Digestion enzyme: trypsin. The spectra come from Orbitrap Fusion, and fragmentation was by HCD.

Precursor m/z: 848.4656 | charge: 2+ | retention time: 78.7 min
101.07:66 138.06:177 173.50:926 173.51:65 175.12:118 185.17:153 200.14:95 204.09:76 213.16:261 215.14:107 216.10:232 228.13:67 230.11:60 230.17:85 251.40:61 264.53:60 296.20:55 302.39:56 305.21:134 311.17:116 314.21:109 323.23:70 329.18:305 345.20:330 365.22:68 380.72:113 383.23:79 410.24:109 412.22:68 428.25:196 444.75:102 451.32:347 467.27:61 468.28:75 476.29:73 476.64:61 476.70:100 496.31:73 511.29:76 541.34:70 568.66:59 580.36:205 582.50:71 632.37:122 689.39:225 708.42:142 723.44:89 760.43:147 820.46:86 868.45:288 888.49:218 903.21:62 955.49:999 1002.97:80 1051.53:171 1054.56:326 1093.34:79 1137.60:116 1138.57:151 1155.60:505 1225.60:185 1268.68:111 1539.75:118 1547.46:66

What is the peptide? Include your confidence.
VLTNITVSC[+57.0215]QEK[+304.2071] (99%)

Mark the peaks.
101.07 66 immonium Q
138.06 177 unassigned
173.50 926 unassigned
173.51 65 unassigned
175.12 118 unassigned
185.17 153 a2
200.14 95 int(NI-CO)
204.09 76 unassigned
213.16 261 b2
215.14 107 int(LT)
216.10 232 int(TN)
228.13 67 int(NI)
230.11 60 unassigned
230.17 85 unassigned
251.40 61 unassigned
264.53 60 unassigned
296.20 55 b3-H2O
302.39 56 unassigned
305.21 134 cleaved tag
311.17 116 int(LTN-H2O)
314.21 109 b3
323.23 70 unassigned
329.18 305 int(LTN)
345.20 330 unassigned
365.22 68 unassigned
380.72 113 unassigned
383.23 79 unassigned
410.24 109 b4-H2O
412.22 68 unassigned
428.25 196 b4
444.75 102 unassigned
451.32 347 y1
467.27 61 unassigned
468.28 75 unassigned
476.29 73 unassigned
476.64 61 unassigned
476.70 100 unassigned
496.31 73 unassigned
511.29 76 unassigned
541.34 70 b5
568.66 59 unassigned
580.36 205 y2
582.50 71 unassigned
632.37 122 unassigned
689.39 225 unassigned
708.42 142 y3
723.44 89 b7-H2O
760.43 147 unassigned
820.46 86 unassigned
868.45 288 y4
888.49 218 unassigned
903.21 62 unassigned
955.49 999 y5
1002.97 80 unassigned
1051.53 171 unassigned
1054.56 326 y6
1093.34 79 unassigned
1137.60 116 y7-H2O
1138.57 151 y7-NH3
1155.60 505 y7
1225.60 185 unassigned
1268.68 111 y8
1539.75 118 unassigned
1547.46 66 unassigned

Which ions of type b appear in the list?
b2, b3, b4 and b5.

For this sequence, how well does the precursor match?
-1.8 ppm, based on a calculated m/z of 848.4672.

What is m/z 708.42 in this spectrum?
m/z 708.42, ion y3, the last 3 residues (QEK), charge 1+.

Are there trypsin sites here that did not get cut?
Zero missed sites.